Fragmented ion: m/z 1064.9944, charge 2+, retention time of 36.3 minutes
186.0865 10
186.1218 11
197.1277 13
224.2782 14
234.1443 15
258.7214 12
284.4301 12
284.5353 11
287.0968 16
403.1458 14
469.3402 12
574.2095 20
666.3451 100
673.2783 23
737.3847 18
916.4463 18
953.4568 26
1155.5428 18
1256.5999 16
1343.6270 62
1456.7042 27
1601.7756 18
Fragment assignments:
234.1443	y2 +SK
666.3451	y6
737.3847	y7 +A
953.4568	y9 +TD
1155.5428	y11 +TT
1256.5999	y12 +T
1343.6270	y13 +S
1456.7042	y14 +I
403.1458	b4
574.2095	b6 +GN
673.2783	b7 +V
287.0968	internal DGN
Potential peptides:
  TDADGNVISTTTTDAPTSFSK	75%
Measured neutral mass: 2127.974 Da

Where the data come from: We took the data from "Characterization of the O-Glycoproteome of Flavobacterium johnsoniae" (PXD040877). organism=Flavobacterium johnsoniae UW101. Conditions of this sample: strain: UW101; extract: SDS-PAGE gel bands, trypsin digest. Proteolytic enzyme: trypsin. Analysis was carried out on Orbitrap Fusion Lumos.